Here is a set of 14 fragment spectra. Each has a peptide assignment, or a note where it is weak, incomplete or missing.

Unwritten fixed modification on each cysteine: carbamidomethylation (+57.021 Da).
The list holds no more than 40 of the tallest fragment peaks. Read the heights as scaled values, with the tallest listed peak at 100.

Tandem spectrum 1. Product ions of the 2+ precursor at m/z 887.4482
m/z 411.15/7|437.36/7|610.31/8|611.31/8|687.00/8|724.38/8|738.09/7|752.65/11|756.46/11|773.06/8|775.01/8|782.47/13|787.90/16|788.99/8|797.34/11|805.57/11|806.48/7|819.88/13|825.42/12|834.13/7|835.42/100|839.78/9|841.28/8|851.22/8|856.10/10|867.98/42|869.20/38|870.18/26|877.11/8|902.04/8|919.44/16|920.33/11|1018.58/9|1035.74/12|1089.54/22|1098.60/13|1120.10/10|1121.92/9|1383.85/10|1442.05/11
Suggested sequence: EDIEVVAVNDPFIDAK
How sure: probable
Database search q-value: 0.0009
Interpreted peaks:
* 756.46 = b7
* 805.57 = y7
* 806.48 = y7 isotope
* 919.44 = y8
* 920.33 = y8 isotope
* 1018.58 = y9
* 1089.54 = y10

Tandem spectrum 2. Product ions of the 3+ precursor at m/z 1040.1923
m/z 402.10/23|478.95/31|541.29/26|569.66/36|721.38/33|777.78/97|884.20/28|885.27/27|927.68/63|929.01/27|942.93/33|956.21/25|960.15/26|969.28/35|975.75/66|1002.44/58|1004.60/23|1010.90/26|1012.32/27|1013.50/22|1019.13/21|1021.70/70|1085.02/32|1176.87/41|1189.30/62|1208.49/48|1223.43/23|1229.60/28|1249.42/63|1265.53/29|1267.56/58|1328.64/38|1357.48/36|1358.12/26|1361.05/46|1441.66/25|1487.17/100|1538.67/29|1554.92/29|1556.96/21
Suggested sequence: QFVNDPQTEGIVLIGEIGGSAEEDAAAFIK
How sure: uncertain
Interpreted peaks:
* 927.68 = b17 2+
* 956.21 = b18 2+
* 975.75 = b19-H2O 2+
* 1002.44 = y20 2+
* 1019.13 = b20-H2O 2+
* 1208.49 = y12
* 1229.60 = b11
* 1265.53 = y13
* 1328.64 = b12
* 1441.66 = b13
* 1487.17 = b29 2+
* 1554.92 = b14

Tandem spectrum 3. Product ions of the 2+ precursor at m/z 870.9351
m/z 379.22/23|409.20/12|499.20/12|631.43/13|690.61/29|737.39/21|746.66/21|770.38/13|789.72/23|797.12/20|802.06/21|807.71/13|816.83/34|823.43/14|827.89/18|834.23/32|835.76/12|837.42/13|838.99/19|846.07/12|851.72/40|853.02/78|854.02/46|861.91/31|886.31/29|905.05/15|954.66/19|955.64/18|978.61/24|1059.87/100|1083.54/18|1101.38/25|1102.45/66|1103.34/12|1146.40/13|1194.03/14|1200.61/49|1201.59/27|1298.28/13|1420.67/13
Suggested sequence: ADGALLVFDEVMTGFR
How sure: probable
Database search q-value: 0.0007
Interpreted peaks:
* 379.22 = y3
* 835.76 = y15 2+
* 861.91 = prec-H2O 2+
* 954.66 = y8
* 1083.54 = y9-H2O
* 1101.38 = y9
* 1200.61 = y10
* 1201.59 = y10 isotope

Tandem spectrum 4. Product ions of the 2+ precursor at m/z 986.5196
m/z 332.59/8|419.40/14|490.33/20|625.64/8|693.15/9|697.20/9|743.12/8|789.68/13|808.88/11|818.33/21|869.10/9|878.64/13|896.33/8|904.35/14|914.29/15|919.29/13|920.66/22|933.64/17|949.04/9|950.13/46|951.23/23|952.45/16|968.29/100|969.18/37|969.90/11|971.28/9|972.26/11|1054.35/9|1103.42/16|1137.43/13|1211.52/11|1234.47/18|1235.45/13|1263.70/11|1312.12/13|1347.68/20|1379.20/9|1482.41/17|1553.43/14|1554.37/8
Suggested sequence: DPNANIIMLATGTGIAPFR
How sure: probable
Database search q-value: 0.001
Interpreted peaks:
* 490.33 = y4
* 818.33 = y8
* 869.10 = b8
* 919.29 = y9
* 1103.42 = y11
* 1137.43 = b11-NH3
* 1211.52 = b12
* 1234.47 = y12
* 1235.45 = y12 isotope
* 1347.68 = y13
* 1482.41 = b15
* 1553.43 = b16
* 1554.37 = b16 isotope

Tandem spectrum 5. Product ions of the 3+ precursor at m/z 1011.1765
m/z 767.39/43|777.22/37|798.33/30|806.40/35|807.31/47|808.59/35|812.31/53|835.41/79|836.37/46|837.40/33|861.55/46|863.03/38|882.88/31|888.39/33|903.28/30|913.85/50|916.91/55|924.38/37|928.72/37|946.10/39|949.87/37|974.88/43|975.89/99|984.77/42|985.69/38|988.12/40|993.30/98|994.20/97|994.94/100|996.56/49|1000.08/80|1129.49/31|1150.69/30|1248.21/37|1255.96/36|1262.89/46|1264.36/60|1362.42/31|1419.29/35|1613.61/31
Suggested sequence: LIHTGPGVLSMANAGPNTNGSQFFICTVK
How sure: probable
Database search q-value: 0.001
Interpreted peaks:
* 767.39 = y6
* 798.33 = y14-NH3 2+ or y14-H2O 2+
* 835.41 = y15 2+
* 888.39 = b9
* 1129.49 = y9
* 1255.96 = y24 2+

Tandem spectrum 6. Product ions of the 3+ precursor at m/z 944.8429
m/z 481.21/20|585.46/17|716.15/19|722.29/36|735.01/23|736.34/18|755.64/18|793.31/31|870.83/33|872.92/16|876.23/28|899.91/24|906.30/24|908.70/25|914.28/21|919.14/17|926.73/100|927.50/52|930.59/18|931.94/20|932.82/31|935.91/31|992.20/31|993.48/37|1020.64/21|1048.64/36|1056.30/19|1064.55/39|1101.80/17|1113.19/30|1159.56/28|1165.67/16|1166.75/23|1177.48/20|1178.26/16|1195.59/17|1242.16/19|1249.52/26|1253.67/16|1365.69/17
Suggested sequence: VVELIKPGM(ox)IVGLGTGSTASLAIEEM(ox)GK
How sure: probable
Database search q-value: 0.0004
Interpreted peaks:
* 722.29 = y6
* 793.31 = y7
* 906.30 = y8
* 993.48 = y9
* 1020.64 = b21 2+
* 1056.30 = b22 2+
* 1064.55 = y10
* 1165.67 = y11
* 1195.59 = b11
* 1242.16 = b25 2+
* 1253.67 = y25 2+
* 1365.69 = b13

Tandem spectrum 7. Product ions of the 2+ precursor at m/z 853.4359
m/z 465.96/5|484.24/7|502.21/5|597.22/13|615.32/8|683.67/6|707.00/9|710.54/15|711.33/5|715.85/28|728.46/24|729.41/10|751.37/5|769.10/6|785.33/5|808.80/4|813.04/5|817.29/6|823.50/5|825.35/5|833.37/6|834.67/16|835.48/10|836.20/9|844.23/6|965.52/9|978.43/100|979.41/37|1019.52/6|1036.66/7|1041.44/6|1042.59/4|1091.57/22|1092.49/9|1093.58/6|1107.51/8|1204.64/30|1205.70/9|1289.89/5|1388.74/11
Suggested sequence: EGDTVLLPEYGGSQLK
How sure: probable
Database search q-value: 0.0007
Interpreted peaks:
* 484.24 = b5-H2O
* 502.21 = b5
* 597.22 = b6-H2O
* 615.32 = b6
* 728.46 = b7
* 729.41 = b7 isotope
* 751.37 = y14-H2O 2+
* 825.35 = b8
* 978.43 = y9
* 979.41 = y9 isotope
* 1091.57 = y10
* 1092.49 = y10 isotope
* 1204.64 = y11
* 1205.70 = y11 isotope

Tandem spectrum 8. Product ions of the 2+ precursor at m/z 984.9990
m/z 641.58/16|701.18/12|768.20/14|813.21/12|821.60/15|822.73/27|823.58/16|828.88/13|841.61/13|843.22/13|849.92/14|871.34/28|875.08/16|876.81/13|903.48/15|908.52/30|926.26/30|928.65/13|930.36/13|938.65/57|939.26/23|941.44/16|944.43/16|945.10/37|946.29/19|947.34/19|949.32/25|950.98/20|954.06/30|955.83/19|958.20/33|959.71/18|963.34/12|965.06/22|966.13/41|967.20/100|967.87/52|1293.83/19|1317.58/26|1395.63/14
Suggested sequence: EYVFIANSDNLGATVDLK
How sure: uncertain
Interpreted peaks:
* 930.36 = y9
* 1317.58 = y13

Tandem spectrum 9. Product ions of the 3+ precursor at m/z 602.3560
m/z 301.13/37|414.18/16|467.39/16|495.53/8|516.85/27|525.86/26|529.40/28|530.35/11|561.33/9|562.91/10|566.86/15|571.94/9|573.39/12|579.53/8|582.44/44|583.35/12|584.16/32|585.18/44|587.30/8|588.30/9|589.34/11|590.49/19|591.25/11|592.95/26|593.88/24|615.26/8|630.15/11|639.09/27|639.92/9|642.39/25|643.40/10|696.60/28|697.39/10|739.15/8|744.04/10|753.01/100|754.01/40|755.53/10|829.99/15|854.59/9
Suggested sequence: HILIATGSSAVLLDIPGK
How sure: probable
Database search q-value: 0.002
Interpreted peaks:
* 301.13 = y3
* 414.18 = y4
* 467.39 = b10-H2O 2+
* 525.86 = b11 2+
* 529.40 = y5
* 582.44 = b12 2+
* 639.09 = b13 2+
* 642.39 = y6
* 643.40 = y6 isotope
* 696.60 = b14 2+
* 744.04 = b15-H2O 2+
* 753.01 = b15 2+
* 755.53 = y7
* 829.99 = b17 2+
* 854.59 = y8

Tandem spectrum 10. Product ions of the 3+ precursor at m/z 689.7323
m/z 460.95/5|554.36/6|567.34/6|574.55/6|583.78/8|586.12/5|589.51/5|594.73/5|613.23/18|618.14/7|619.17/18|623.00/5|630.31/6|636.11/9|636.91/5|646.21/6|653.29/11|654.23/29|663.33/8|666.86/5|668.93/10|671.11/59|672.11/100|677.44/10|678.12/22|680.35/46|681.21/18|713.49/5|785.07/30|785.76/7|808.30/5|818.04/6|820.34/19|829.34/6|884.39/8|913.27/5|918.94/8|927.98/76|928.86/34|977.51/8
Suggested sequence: IVSQAAAASNLKPVTLELGGK
How sure: probable
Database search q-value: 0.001
Interpreted peaks:
* 613.23 = y19-H2O 3+ or a7
* 619.17 = y19 3+
* 785.07 = y16 2+
* 820.34 = y17 2+
* 927.98 = y19 2+
* 977.51 = y20 2+

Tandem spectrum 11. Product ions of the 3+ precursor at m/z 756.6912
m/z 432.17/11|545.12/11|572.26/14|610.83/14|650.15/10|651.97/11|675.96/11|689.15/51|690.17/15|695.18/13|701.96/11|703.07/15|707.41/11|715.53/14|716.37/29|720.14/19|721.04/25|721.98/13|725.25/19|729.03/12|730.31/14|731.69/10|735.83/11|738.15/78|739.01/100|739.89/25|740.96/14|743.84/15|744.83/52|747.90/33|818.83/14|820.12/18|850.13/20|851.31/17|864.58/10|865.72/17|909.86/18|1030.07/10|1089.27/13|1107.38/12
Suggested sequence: M(ox)PSAVGYQPTLGTEMGSLQER
How sure: probable
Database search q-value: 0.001
Interpreted peaks:
* 432.17 = y3
* 545.12 = y4
* 572.26 = b11-H2O 2+
* 610.83 = y11 2+
* 689.15 = y6
* 690.17 = y6 isotope
* 818.83 = b16 2+
* 820.12 = y7
* 850.13 = b8
* 909.86 = b18-H2O 2+
* 1107.38 = y10

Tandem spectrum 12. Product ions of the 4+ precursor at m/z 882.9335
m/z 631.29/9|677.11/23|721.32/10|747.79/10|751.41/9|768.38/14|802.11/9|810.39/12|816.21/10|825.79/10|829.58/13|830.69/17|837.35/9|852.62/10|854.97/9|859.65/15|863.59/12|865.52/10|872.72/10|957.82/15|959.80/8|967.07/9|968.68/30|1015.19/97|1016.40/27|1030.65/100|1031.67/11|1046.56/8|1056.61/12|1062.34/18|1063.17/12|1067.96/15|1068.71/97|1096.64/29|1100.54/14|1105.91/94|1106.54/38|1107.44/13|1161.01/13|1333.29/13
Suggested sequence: NVIIWGNHSSTQYPDVSHAVVETEHGEQPVAK
How sure: probable
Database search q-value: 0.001
Interpreted peaks:
* 677.11 = y19 3+
* 816.21 = y15 2+
* 859.65 = y16 2+
* 865.52 = y8
* 968.68 = y27 3+
* 1015.19 = y19 2+
* 1030.65 = y28 3+
* 1096.64 = y20 2+
* 1105.91 = y30 3+
* 1161.01 = y21 2+

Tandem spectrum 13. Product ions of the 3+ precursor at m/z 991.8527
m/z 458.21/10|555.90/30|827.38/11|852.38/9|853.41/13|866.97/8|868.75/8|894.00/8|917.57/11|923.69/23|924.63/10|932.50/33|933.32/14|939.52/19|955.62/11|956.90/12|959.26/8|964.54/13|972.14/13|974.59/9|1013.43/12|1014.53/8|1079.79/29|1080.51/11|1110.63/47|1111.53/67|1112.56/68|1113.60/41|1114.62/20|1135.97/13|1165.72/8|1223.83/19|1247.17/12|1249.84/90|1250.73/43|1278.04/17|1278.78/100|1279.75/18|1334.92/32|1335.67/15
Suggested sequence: GTM(ox)LGPDQPVILHM(ox)LDIPPAVESLNGVK
How sure: probable
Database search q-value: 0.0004
Interpreted peaks:
* 458.21 = b5-H2O
* 555.90 = y11 2+
* 827.38 = y8-H2O
* 866.97 = b16-H2O 2+
* 868.75 = y16 2+
* 923.69 = b17-H2O 2+
* 932.50 = b17 2+
* 939.52 = y26 3+
* 972.14 = b18-H2O 2+
* 1013.43 = y10
* 1014.53 = y10 isotope
* 1079.79 = y20 2+
* 1110.63 = y11
* 1223.83 = y12
* 1249.84 = y23 2+
* 1278.04 = y24 2+
* 1334.92 = y25 2+

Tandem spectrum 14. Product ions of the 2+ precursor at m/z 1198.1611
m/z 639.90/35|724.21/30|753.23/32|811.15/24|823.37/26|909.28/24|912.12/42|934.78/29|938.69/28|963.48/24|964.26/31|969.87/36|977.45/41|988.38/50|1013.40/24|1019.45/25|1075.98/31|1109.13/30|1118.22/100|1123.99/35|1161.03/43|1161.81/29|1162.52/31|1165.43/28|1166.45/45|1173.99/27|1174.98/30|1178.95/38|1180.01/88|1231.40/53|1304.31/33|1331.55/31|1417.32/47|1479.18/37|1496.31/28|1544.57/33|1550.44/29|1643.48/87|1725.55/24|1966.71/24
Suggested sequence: KPVDIEAPQSVLPDTVFEAIVK
How sure: probable
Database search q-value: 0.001
Interpreted peaks:
* 753.23 = b7
* 1118.22 = y10
* 1231.40 = y11
* 1417.32 = y13

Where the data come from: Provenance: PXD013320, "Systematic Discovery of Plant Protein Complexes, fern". In terms of species, the sample is from Ceratopteris richardii. Native protein complexes of fern (Ceratopteris richardii) frond extract were separated by size exclusion chromatography to profile co-fractionating proteins. Runs are consecutive fractions of a single separation, with no treatment comparison. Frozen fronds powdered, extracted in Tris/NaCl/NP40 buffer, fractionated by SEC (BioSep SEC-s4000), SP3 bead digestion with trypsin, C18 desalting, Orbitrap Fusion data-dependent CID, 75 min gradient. Digestion of the proteins employed trypsin. Which instrument? Orbitrap Fusion. Expect fragment mass errors of up to 0.5 m/z.